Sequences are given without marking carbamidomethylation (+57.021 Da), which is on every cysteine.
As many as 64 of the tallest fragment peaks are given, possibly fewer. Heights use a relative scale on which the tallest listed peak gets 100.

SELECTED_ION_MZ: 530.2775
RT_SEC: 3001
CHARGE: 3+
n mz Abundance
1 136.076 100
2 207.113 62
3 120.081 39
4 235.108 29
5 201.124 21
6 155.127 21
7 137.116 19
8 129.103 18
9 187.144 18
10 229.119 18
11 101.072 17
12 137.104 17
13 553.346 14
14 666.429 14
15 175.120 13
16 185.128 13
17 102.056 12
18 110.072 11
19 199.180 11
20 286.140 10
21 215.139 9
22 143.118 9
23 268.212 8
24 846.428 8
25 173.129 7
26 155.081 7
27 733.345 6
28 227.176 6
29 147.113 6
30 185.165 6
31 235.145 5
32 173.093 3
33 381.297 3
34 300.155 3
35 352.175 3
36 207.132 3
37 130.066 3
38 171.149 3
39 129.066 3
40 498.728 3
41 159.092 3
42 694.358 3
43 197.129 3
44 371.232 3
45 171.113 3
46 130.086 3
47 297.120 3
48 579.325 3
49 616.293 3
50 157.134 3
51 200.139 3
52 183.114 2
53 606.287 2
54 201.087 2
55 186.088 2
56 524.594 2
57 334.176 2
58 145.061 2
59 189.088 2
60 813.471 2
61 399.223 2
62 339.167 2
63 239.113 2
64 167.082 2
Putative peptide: AYVEANQM(+15.99)LGDLIK(+8.01)
Confidence: confident, 99%
Modified residues: oxidation on M8 and a heavy SILAC label on K14; Elemental formula: C63[13C]6H113N15[15N]2O23S; Theoretical neutral mass: 1587.8058 Da; Mass error: +3.1 ppm; Intensity explained: 62%; Bonds covered: 8 of 13; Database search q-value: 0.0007; Protein match: Pyruvate carboxylase, mitochondrial (PC, P11498); Position in protein: 893-906; Residues whose order the peaks leave open: A1-Y2, E4-Q7, G10-D11
Interpreted peaks: Imm-Q 101.07, Imm-E 102.06, Imm-Y 136.08, y1-H2O 137.12, int(LG-CO) 143.12, y1 155.13, int(LG) 171.11, int(EA-CO) 173.09, int(AN) 186.09, int(LI-CO) 199.18, int(EA) 201.09, int(VE-CO) 201.12, a2 207.11, int(LI) 227.18, int(VE) 229.12, b2 235.11, y2 268.21, int(LGD) 286.14, int(VEA) 300.16, b3 334.18, y3 381.30, int(LGDL) 399.22, y5 553.35, y6 666.43, y7 813.47

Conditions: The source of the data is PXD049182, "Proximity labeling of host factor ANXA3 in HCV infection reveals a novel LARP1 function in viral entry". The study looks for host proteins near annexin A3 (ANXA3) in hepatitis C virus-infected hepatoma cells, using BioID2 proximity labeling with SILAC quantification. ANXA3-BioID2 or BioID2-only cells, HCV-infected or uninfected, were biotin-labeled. Digest: trypsin. Which instrument and fragmentation? Q Exactive and HCD.